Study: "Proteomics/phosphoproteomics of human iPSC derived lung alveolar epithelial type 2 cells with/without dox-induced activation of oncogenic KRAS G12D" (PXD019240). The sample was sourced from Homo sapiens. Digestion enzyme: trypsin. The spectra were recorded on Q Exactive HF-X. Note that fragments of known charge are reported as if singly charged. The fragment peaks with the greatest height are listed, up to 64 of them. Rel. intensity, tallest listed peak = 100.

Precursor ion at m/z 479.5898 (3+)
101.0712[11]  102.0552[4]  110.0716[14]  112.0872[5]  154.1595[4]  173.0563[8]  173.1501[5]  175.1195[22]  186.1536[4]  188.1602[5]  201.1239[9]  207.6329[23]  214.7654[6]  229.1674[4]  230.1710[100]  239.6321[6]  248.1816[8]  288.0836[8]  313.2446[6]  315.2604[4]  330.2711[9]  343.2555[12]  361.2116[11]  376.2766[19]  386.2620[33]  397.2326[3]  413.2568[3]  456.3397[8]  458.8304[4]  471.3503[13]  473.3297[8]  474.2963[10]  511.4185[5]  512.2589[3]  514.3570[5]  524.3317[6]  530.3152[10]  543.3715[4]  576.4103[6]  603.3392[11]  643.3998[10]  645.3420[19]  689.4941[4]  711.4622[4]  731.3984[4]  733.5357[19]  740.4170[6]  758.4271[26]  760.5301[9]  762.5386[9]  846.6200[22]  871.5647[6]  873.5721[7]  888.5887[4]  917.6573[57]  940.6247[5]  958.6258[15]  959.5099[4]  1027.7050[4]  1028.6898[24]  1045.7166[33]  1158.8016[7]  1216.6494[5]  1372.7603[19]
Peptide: [TMT6plex]-MLEQLDM[Oxidation]RR, high
Mods: a TMT 6/10/11-plex tag on the N-terminus and oxidation on M7; Molecular formula: C56[13C]4H106N17[15N]O18S2; Calculated monoisotopic mass: 1435.7478 Da; Matched intensity: 28%; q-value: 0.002; Measured neutral mass: 1435.748 Da; Stretches of unproven order: L5-D6, M7-R8
Ions assigned: 230.17 cleaved tag, 207.63 y3-CH4SO++, 175.12 y1+, 603.34 b3+, 361.21 b1+, 101.07 imm. Q, 474.30 b2+, 239.63 y3++, 112.09 imm. R-NH3, 731.40 b4+, 102.06 imm. E, 959.51 b6+